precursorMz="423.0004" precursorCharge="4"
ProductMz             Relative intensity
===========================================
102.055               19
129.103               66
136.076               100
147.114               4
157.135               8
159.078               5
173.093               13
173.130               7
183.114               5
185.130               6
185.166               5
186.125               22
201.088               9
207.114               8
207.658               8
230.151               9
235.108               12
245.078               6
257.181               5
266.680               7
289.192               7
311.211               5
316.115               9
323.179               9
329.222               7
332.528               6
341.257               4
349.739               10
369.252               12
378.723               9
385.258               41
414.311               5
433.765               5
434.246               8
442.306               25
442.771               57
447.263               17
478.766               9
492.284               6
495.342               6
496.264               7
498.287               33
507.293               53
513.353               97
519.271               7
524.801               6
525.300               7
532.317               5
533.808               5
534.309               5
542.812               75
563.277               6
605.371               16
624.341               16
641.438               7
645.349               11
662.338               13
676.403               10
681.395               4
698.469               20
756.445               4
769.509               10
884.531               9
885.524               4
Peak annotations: 147.114 = y1, 513.353 = y4, 257.181 = y4++, 698.469 = y6, 349.739 = y6++, 769.509 = y7, 385.258 = y7++, 884.531 = y8, 442.771 = y8++, 507.293 = y9++, 542.812 = y10++, 624.341 = y11++, 230.151 = b2, 329.222 = b3, 442.306 = b4, 605.371 = b5, 676.403 = b6, 496.264 = b9++, 129.103 = y1-H2O, 495.342 = y4-H2O, 433.765 = y8-H2O++, 498.287 = y9-H2O++, 533.808 = y10-H2O++, 311.211 = b3-H2O, 414.311 = a4, 173.093 = internal AE-CO, 186.125 = internal GK, 201.088 = internal AE, 207.114 = internal YA-CO, 235.108 = internal YA, 245.078 = internal ED, 316.115 = internal AED, 341.257 = internal KVL, 447.263 = internal VLYA, 102.055 = immonium E, 136.076 = immonium Y, 534.309 = y10-H2O++ isotope
Peptide matches: {"TKVLYAEDAGKPLRK": "99%"}
Modified residues: none
Bond coverage: 10 of 14
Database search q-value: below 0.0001
Protein: NADH:ubiquinone oxidoreductase (C3Y92_00840, A0A4V0YQC9)
Location: 534-548
Residues the ladder does not order: T1-K2, G10-K11, P12-R14

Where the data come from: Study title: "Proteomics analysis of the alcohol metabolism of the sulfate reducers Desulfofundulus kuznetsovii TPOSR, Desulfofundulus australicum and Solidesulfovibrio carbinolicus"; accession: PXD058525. Recorded for this sample: material: cells; genotype: wild type; treatment: electron donor: methanol; dose: 20 mM; medium: sulfate basal medium with cobalt and vitamin B12; time: mid-exponential phase. Digestion protease: trypsin. Instrument and fragmentation method: Orbitrap Exploris 480, HCD.